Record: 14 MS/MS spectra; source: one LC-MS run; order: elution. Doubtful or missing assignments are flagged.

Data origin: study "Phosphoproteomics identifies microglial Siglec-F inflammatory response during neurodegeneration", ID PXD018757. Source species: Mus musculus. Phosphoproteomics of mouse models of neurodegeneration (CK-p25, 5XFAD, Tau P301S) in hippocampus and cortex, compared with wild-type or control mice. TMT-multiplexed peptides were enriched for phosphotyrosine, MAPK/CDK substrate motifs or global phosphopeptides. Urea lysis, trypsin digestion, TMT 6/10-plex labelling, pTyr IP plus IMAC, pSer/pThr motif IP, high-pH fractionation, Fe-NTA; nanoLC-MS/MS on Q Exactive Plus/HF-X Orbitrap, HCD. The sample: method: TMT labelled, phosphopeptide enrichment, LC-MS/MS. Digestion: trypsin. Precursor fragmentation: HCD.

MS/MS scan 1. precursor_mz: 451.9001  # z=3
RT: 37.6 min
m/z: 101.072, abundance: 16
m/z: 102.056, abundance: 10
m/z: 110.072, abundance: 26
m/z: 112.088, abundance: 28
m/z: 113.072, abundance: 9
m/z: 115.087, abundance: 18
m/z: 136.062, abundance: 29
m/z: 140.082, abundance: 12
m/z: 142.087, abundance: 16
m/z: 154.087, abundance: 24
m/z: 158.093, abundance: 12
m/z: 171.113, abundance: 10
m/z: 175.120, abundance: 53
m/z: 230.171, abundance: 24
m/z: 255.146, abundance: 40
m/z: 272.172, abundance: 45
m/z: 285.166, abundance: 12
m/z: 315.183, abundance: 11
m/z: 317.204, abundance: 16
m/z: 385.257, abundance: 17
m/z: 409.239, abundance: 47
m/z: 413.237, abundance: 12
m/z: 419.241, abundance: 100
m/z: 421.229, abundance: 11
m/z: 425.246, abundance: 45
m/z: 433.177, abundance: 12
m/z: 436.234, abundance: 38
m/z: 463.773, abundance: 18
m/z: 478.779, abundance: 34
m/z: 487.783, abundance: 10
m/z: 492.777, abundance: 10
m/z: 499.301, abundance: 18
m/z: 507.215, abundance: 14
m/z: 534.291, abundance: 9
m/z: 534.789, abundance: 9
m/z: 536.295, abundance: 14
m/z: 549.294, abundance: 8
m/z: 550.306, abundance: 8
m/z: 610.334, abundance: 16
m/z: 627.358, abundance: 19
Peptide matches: {"(+229.16)-SS(+79.97)SRQNLPR": "50%", "(+229.16)-SSS(+79.97)RQNLPR": "40%", "(+229.16)-S(+79.97)SSRQNLPR": "10%"}
Taxon: Mus musculus
Assignments (first sequence): prec-H3PO4³⁺ 419.24 | y1 175.12 | y2 272.17 | y2-NH3 255.15 | b6-H3PO4²⁺ 436.23 | imm R-NH3 112.09 | cleaved tag 230.17 | y5 627.36 | y4 499.30 | y3 385.26 | imm Q 101.07 | b1 317.20 | y5-NH3 610.33 | y1-NH3 158.09 | internal RQ 285.17 | b4-H3PO4²⁺ 315.18 | b7-H3PO4²⁺ 492.78

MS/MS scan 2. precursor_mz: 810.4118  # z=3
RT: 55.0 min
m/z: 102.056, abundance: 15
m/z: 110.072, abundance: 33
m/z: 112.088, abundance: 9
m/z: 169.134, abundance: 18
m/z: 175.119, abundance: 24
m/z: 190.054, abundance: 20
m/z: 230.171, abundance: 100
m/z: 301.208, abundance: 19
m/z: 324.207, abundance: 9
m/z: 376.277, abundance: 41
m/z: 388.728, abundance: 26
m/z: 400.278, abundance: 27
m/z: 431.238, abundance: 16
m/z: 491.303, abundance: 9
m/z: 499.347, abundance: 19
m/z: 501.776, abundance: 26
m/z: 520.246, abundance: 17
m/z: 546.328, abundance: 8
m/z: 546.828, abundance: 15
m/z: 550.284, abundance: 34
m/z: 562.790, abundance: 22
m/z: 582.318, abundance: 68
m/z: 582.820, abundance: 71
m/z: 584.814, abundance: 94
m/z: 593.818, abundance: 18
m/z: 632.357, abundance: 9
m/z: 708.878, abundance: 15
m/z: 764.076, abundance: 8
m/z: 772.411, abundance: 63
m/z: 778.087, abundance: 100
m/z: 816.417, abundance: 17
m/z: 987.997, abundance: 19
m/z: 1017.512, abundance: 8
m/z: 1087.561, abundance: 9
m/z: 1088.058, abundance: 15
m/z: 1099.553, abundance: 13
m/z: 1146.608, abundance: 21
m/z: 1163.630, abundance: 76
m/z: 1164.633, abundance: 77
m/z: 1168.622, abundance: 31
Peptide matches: {"(+229.16)-AVVYRETDPS(+79.97)PEERDK(+229.16)": "99%"}
Error: +3.9 ppm; Matched intensity: 60%; Taxon: Mus musculus
Assignments: cleaved tag 230.17 | y8-H3PO4²⁺ 584.81 | b8 13C 1164.63 | b8 1163.63 | b8²⁺ 13C 582.82 | b8²⁺ 582.32 | y1 376.28 | y8-H3PO4 1168.62 | b2 400.28 | y6²⁺ 501.78 | y4²⁺ 388.73 | b8-NH3 1146.61 | b3 499.35 | b1 301.21 | imm E 102.06 | y2 491.30 | y3²⁺ 324.21 | imm R-NH3 112.09

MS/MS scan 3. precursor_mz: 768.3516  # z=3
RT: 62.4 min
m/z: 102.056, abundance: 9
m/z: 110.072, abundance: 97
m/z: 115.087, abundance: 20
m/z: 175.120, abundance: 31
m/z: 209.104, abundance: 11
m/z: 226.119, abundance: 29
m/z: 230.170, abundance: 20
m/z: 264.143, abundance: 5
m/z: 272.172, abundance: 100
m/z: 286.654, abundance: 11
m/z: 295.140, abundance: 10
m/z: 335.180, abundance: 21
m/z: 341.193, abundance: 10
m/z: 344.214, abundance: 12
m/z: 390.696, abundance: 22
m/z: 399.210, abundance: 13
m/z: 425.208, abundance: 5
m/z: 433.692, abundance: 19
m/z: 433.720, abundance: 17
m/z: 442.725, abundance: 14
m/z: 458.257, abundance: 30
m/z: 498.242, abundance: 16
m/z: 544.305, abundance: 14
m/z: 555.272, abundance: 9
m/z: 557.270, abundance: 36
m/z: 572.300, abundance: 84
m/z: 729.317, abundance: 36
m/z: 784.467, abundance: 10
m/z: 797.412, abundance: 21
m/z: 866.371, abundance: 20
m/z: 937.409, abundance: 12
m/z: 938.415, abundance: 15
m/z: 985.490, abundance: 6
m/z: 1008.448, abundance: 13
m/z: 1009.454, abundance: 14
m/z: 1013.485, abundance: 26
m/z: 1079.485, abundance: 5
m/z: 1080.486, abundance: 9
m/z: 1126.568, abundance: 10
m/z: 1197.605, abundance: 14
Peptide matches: {"(+229.16)-NNNPQSELAAAHGDSES(+79.97)PR": "98%"}
Error: +6.6 ppm; Matched intensity: 78%; Taxon: Mus musculus
Assignments: y2 272.17 | imm H 110.07 | b3 572.30 | y5-H3PO4 557.27 | y7-H3PO4 729.32 | y1 175.12 | b2 458.26 | internal PQ 226.12 | b7 1013.49 | b5 797.41 | y16²⁺ 866.37 | cleaved tag 230.17 | y8-H3PO4²⁺ 433.69 | a3 544.31 | y10-H3PO4 13C 1009.45 | b9 1197.61 | y10-H3PO4 1008.45 | y9-H3PO4 937.41 | b1 344.21 | internal AH 209.10 | y3-H3PO4 341.19 | b8 1126.57 | imm E 102.06 | b3-NH3 555.27 | a7 985.49 | y11-H3PO4 1079.49

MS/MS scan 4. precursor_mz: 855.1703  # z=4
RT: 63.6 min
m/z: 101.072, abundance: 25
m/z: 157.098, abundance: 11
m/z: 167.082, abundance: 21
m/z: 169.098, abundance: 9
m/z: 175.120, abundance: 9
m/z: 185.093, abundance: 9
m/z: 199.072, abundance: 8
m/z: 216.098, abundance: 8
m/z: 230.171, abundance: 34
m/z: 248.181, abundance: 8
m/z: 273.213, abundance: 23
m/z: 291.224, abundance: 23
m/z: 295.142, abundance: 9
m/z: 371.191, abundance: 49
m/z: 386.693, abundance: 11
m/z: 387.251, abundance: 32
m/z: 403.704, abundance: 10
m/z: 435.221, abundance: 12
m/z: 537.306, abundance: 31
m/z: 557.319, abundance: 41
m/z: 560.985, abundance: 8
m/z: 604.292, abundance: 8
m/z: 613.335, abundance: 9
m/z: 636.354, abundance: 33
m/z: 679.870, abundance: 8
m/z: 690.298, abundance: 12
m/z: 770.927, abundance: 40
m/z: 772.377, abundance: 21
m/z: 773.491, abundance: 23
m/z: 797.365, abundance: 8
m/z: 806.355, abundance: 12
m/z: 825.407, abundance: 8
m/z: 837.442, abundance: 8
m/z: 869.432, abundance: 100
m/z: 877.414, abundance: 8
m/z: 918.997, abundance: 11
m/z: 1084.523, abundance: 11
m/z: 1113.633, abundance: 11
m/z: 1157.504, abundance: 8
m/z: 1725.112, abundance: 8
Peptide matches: {"(+229.16)-AK(+229.16)DQPDGTSLS(+79.97)PAQSPSQSQPPAAC(+57.02)TPR": "85%"}
Error: +2.4 ppm; Matched intensity: 69%
Assignments: y8 869.43 | b6²⁺ 557.32 | b11-H3PO4²⁺ 770.93 | cleaved tag 230.17 | b8²⁺ 636.35 | b3²⁺ 387.25 | imm Q 101.07 | a1 273.21 | b3 773.49 | y7 772.38 | internal SP-H2O 167.08 | y8²⁺ 435.22 | y7²⁺ 386.69 | y10 1084.52 | internal SP-CO 157.10 | b14-H3PO4²⁺ 919.00 | b6 1113.63 | y1 175.12 | internal PA 169.10 | internal SP 185.09 | internal QS 216.10 | b9²⁺ 679.87 | y5 604.29

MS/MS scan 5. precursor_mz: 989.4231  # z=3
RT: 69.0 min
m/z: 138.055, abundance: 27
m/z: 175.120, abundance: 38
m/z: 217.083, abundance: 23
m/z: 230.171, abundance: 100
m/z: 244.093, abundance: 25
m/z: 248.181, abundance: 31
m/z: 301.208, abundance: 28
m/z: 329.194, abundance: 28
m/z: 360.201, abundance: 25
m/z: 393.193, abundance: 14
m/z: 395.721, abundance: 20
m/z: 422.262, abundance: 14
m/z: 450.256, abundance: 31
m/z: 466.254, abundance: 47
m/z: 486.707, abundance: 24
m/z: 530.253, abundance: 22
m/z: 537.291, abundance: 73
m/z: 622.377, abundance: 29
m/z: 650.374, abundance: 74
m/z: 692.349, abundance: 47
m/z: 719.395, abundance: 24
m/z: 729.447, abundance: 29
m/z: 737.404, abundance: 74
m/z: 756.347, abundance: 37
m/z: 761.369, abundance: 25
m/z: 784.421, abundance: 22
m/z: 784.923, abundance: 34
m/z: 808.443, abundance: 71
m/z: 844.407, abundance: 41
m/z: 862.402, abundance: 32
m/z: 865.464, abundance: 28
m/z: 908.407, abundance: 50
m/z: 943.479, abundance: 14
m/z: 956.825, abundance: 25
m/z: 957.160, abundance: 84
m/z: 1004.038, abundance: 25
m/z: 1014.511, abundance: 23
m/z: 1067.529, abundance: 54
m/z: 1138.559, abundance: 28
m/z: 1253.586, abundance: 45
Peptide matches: {"(+229.16)-GYSISAGSDADTENEAVM(+15.99)S(+79.97)PEHAM(+15.99)R": "99%"}
Error: +5.6 ppm; Matched intensity: 64%; Taxon: Mus musculus
Assignments: cleaved tag 230.17 | b5 737.40 | b4 650.37 | b3 537.29 | b6 808.44 | b9 1067.53 | y6-CH4SO 692.35 | y4-CH4SO 466.25 | b11 1253.59 | y1 175.12 | y6 756.35 | b2 450.26 | a4 622.38 | y3-CH4SO 329.19 | b7 865.46 | b10 1138.56 | internal EN 244.09 | b5-H2O 719.40 | y8-H3PO4²⁺ 486.71 | internal DT 217.08 | y4 530.25 | a2 422.26 | y3 393.19

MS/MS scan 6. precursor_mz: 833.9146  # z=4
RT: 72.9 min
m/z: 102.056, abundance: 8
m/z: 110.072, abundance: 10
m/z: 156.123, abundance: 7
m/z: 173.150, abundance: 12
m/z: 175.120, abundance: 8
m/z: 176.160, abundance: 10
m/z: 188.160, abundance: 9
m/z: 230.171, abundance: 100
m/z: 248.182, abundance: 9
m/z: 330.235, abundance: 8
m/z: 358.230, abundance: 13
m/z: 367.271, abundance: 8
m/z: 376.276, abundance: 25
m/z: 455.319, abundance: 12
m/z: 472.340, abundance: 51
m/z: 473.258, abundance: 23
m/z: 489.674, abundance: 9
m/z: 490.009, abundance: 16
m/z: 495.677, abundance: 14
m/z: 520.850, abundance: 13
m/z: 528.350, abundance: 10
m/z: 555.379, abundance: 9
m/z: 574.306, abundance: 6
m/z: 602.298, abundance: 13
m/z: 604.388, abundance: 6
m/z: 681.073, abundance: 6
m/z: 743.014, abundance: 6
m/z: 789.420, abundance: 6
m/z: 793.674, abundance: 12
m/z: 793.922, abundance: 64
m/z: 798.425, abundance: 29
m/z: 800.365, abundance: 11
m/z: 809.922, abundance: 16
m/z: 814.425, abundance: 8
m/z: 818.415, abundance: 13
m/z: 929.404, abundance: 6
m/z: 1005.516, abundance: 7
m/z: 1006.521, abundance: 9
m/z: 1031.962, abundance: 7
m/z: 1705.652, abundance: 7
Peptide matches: {"(+229.16)-QDEM(+15.99)DES(+79.97)DDDLDDK(+229.16)PSPIK(+229.16)K(+229.16)": "45%", "(+229.16)-QDEM(+15.99)DESDDDLDDK(+229.16)PS(+79.97)PIK(+229.16)K(+229.16)": "45%"}
Taxon: Mus musculus
Assignments (first sequence): cleaved tag 230.17 | y4²⁺ 472.34 | y1 376.28 | b2 473.26 | y7³⁺ 495.68 | b1 358.23 | b3 602.30 | b5-CH4SO 800.37 | y6-H2O²⁺ 555.38 | y2²⁺ 367.27 | imm E 102.06 | a1 330.24 | a3 574.31 | b6-CH4SO 929.40 | y7²⁺ 743.01

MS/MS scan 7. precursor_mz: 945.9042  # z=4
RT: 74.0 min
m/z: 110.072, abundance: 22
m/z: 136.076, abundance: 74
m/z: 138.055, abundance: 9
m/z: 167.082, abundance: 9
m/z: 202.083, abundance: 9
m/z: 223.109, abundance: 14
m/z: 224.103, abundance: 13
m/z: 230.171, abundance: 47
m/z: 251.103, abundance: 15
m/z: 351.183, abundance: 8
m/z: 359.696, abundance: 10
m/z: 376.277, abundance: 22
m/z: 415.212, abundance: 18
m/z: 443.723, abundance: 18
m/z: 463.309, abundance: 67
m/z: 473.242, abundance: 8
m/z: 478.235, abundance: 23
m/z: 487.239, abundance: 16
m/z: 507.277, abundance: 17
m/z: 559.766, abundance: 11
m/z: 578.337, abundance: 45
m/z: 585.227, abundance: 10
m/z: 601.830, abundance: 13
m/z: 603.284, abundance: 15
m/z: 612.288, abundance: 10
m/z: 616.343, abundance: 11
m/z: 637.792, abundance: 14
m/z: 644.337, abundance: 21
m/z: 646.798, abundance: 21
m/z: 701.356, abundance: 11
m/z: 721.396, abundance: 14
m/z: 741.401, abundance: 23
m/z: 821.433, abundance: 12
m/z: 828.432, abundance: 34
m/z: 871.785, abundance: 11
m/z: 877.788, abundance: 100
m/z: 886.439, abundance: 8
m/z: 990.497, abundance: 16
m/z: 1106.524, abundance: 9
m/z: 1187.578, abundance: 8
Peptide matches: {"(+229.16)-GYGHGQGS(+79.97)YSSYSNSYNSPGGGGGSDYSYDSK(+229.16)": "60%", "(+229.16)-GYGHGQGSYSS(+79.97)YSNSYNSPGGGGGSDYSYDSK(+229.16)": "10%", "(+229.16)-GYGHGQGSYS(+79.97)SYSNSYNSPGGGGGSDYSYDSK(+229.16)": "5%", "(+229.16)-GYGHGQGSYSSYSNSYNS(+79.97)PGGGGGSDYSYDSK(+229.16)": "5%"}
Assignments (first sequence): imm Y 136.08 | y2 463.31 | cleaved tag 230.17 | y3 578.34 | y5 828.43 | y4 741.40 | b8-H3PO4²⁺ 478.24 | imm H 110.07 | y1 376.28 | b11-H3PO4²⁺ 646.80 | b4 644.34 | b6²⁺ 415.21 | b7²⁺ 443.72 | b3 507.28 | internal YS 251.10 | b10-H3PO4²⁺ 603.28 | internal YS-CO 223.11 | b5 701.36 | a4 616.34 | b9-H3PO4²⁺ 559.77 | internal SN 202.08 | y7 1106.52 | b7 886.44 | b5²⁺ 351.18

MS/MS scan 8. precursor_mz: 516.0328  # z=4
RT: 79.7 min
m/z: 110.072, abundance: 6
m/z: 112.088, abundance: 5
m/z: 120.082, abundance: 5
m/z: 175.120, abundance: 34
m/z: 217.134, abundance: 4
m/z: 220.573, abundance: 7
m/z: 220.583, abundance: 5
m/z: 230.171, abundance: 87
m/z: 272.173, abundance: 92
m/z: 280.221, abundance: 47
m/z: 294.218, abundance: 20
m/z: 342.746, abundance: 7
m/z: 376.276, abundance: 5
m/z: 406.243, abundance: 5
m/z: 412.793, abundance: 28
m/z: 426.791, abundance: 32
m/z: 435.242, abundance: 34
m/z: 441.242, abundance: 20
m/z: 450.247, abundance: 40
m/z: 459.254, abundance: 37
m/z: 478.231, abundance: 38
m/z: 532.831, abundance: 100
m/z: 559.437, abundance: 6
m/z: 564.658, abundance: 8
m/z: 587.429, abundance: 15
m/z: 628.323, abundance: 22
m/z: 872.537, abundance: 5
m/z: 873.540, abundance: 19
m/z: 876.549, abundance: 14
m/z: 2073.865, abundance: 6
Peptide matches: {"(+229.16)-K(+229.16)PPAPDPFARSS(+79.97)PR": "80%", "(+229.16)-K(+229.16)PPAPDPFARS(+79.97)SPR": "10%"}
Taxon: Mus musculus
Assignments (first sequence): b6²⁺ 532.83 | y2 272.17 | cleaved tag 230.17 | y8-H3PO4²⁺ 450.25 | internal PPAPD 478.23 | y1 175.12 | b4²⁺ 426.79 | b1²⁺ 294.22 | b1 587.43 | b2²⁺ 342.75 | a1 559.44 | imm R-NH3 112.09 | imm F 120.08

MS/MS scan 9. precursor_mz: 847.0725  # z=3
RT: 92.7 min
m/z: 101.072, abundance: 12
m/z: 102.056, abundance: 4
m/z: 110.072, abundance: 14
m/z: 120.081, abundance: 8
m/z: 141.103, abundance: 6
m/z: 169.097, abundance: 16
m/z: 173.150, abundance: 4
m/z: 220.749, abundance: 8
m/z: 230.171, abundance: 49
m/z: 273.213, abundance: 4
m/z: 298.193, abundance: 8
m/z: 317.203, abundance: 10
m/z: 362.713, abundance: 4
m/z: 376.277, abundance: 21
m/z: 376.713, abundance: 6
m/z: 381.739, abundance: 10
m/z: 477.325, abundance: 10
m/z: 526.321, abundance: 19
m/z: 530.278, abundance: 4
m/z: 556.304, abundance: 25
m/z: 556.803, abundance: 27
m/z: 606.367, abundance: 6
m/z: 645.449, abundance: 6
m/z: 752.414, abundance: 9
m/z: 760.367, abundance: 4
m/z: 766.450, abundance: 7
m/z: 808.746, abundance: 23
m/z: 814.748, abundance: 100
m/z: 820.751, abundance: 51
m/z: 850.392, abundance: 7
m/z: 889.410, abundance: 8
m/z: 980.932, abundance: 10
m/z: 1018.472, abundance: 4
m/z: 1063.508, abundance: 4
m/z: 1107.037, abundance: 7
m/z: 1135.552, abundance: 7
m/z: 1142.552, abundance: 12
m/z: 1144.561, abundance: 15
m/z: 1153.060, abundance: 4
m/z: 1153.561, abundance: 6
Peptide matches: {"(+229.16)-SSGS(+79.97)ETEQVVDFSDRETK(+229.16)": "40%", "(+229.16)-SS(+79.97)GSETEQVVDFSDRETK(+229.16)": "35%", "(+229.16)-SSGSET(+79.97)EQVVDFSDRETK(+229.16)": "20%"}
Taxon: Mus musculus
Assignments (first sequence): cleaved tag 230.17 | y7²⁺ 13C 556.80 | y7²⁺ 556.30 | y1 376.28 | imm Q 101.07 | b1 317.20 | y4²⁺ 381.74 | y2 477.33 | imm F 120.08 | b7-H3PO4 889.41 | y3 606.37 | imm E 102.06 | b6-H3PO4 760.37 | b4-H3PO4 530.28

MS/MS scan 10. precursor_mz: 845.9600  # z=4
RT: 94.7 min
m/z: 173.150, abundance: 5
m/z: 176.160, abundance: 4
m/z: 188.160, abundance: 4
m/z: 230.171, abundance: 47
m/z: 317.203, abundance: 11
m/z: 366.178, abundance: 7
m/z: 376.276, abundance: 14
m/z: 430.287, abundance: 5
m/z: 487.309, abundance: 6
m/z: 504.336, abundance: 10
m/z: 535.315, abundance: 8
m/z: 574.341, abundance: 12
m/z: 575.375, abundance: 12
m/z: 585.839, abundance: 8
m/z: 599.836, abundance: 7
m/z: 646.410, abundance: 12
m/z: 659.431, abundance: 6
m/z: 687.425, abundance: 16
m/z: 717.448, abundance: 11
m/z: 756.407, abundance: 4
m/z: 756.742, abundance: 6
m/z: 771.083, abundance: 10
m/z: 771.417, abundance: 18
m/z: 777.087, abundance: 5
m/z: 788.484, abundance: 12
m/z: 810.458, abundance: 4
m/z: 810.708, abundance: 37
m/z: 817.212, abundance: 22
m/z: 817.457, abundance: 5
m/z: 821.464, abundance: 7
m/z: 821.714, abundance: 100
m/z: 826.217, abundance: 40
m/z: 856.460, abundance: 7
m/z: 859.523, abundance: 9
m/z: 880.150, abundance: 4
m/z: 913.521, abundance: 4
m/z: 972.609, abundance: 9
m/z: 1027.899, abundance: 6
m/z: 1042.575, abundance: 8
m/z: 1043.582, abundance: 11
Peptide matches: {"(+229.16)-SIGSLPEREPSASTS(+79.97)QK(+229.16)DLAAAAAQK(+229.16)": "30%", "(+229.16)-SIGSLPEREPSAS(+79.97)TSQK(+229.16)DLAAAAAQK(+229.16)": "25%", "(+229.16)-SIGSLPEREPS(+79.97)ASTSQK(+229.16)DLAAAAAQK(+229.16)": "25%", "(+229.16)-SIGSLPEREPSAST(+79.97)SQK(+229.16)DLAAAAAQK(+229.16)": "20%"}
Taxon: Mus musculus
Assignments (first sequence): cleaved tag 230.17 | b5 687.43 | y1 376.28 | b4 574.34 | y3 575.38 | y6 788.48 | y4 646.41 | b1 317.20 | y5 717.45 | y2 504.34 | y8 972.61 | y7 859.52 | b8²⁺ 535.32 | prec-H3PO4⁴⁺ 821.46 | b9²⁺ 599.84 | b3 487.31 | a5 659.43 | b2 430.29 | b7 913.52

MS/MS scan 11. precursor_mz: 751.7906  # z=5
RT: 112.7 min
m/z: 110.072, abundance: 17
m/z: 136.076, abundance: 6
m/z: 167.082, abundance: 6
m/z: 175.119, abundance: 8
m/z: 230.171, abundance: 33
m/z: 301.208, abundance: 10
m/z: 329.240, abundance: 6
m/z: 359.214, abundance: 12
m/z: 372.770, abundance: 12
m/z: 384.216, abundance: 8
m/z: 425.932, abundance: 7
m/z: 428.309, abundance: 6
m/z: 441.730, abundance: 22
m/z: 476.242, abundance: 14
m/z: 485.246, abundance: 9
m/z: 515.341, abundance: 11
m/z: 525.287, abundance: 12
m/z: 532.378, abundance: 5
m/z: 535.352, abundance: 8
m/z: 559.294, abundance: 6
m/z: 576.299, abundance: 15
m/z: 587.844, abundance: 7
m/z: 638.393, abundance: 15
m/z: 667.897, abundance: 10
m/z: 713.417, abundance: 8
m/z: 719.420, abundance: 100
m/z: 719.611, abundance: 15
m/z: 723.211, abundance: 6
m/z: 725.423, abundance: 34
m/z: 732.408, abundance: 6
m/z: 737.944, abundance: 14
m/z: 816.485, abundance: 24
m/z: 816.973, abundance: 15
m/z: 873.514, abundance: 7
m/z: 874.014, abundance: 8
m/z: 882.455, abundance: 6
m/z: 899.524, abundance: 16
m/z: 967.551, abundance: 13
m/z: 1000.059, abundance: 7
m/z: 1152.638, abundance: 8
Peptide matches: {"(+229.16)-VVSHDDSLS(+79.97)PSSSTLSTLELDAAEK(+229.16)DRK(+229.16)": "65%", "(+229.16)-VVSHDDS(+79.97)LSPSSSTLSTLELDAAEK(+229.16)DRK(+229.16)": "10%"}
Assignments (first sequence): cleaved tag 230.17 | b6²⁺ 441.73 | imm H 110.07 | y7²⁺ 638.39 | b9-H3PO4²⁺ 576.30 | y10²⁺ 816.97 | b7-H2O²⁺ 476.24 | y13²⁺ 967.55 | b3 515.34 | b7²⁺ 485.25 | y11²⁺ 13C 874.01 | y17-H2O²⁺ 1152.64 | b5²⁺ 384.22 | y7³⁺ 425.93 | y11²⁺ 873.51 | b2 428.31 | b6 882.46 | b1 329.24 | y2 532.38

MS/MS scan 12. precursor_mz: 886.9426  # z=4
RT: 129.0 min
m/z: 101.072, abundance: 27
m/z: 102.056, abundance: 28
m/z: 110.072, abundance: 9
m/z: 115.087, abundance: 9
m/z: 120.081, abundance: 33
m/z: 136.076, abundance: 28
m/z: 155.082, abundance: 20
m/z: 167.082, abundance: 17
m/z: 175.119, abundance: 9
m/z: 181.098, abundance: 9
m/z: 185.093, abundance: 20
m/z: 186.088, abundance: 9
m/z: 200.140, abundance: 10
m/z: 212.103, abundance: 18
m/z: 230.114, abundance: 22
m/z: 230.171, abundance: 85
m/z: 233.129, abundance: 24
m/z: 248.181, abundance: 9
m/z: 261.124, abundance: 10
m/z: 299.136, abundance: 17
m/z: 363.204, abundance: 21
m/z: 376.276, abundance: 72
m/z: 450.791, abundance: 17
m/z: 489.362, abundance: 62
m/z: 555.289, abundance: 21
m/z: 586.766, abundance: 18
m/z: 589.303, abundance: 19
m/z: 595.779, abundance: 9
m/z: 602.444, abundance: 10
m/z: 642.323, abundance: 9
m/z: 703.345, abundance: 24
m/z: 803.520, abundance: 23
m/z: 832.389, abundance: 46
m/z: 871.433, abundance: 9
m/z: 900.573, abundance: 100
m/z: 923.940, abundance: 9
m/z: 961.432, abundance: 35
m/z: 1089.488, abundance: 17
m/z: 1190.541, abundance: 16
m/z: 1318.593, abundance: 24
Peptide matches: {"(+229.16)-ETENEEQTQLTQNAVS(+79.97)C(+57.02)PYLPSNLLK(+229.16)": "45%", "(+229.16)-ETENEEQTQLT(+79.97)QNAVSC(+57.02)PYLPSNLLK(+229.16)": "25%", "(+229.16)-ETENEEQTQLTQNAVSC(+57.02)PY(+79.97)LPSNLLK(+229.16)": "20%"}
Taxon: Mus musculus
Assignments (first sequence): y6 900.57 | cleaved tag 230.17 | y1 376.28 | y2 489.36 | b5 832.39 | b6 961.43 | imm E 102.06 | imm Y 136.08 | imm Q 101.07 | b4 703.35 | internal PY-CO 233.13 | b9 1318.59 | y5 803.52 | internal QT 230.11 | internal PS 185.09 | b3 589.30 | internal QT-H2O 212.10 | b7 1089.49 | internal PSN 299.14 | y6²⁺ 450.79 | internal PS-H2O 167.08 | b8 1190.54 | internal PY 261.12 | y3 602.44 | internal NA 186.09

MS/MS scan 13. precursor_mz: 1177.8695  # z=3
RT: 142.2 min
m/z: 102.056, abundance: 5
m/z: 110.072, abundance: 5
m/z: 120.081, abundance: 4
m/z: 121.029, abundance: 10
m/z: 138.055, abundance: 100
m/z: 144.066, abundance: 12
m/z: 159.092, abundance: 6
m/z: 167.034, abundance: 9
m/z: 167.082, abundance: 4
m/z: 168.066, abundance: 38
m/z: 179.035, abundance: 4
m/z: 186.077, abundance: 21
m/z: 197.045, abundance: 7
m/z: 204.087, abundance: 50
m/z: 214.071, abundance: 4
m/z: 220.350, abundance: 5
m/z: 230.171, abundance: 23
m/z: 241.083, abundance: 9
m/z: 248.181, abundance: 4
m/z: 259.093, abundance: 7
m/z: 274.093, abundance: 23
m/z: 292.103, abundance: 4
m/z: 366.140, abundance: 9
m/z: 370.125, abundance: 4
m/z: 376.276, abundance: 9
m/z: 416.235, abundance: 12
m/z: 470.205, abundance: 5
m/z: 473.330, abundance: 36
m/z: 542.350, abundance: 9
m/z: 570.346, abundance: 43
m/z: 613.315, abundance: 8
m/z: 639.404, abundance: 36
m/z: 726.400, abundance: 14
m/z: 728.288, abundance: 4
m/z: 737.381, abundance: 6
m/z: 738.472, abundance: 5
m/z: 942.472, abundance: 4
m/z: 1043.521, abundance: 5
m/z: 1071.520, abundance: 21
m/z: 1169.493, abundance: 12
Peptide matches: {"(+229.16)-ADQS(+79.97)ISEEPGWEEEEEELEGIVPS(+79.97)PK(+229.16)": "60%", "(+229.16)-ADQSIS(+79.97)EEPGWEEEEEELEGIVPS(+79.97)PK(+229.16)": "30%"}
Taxon: Mus musculus
Assignments (first sequence): y2 473.33 | y4-H3PO4 639.40 | cleaved tag 230.17 | b8-H3PO4 1071.52 | b5-H3PO4 726.40 | b2 416.24 | b8 1169.49 | y1 376.28 | y3-H3PO4 542.35 | b4-H3PO4 613.32 | imm W 159.09 | y4 737.38 | y5-H3PO4 738.47 | internal EPGW 470.21 | imm E 102.06 | b7-H3PO4 942.47 | internal PGWEEE 728.29

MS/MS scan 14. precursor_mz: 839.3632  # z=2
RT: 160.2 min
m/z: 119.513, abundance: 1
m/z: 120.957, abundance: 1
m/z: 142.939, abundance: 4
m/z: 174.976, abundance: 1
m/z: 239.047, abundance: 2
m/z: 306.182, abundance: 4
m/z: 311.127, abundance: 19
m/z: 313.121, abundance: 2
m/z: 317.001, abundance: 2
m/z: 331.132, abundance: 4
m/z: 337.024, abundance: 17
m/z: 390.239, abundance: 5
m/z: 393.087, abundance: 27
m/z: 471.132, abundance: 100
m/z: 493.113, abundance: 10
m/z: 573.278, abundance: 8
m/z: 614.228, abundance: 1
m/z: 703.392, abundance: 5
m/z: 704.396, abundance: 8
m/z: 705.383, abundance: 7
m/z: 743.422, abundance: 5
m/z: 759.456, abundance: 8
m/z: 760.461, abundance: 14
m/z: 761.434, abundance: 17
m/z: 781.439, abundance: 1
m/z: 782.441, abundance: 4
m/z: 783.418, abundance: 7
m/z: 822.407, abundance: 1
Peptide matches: {"(+229.16)-TIDS(+79.97)PNYQHT(+79.97)L": "35%", "(+229.16)-TIDSPNY(+79.97)QHT(+79.97)L": "10%", "(+229.16)-TIDS(+79.97)PNY(+79.97)QHTL": "10%"}
Assignments (first sequence): y2 313.12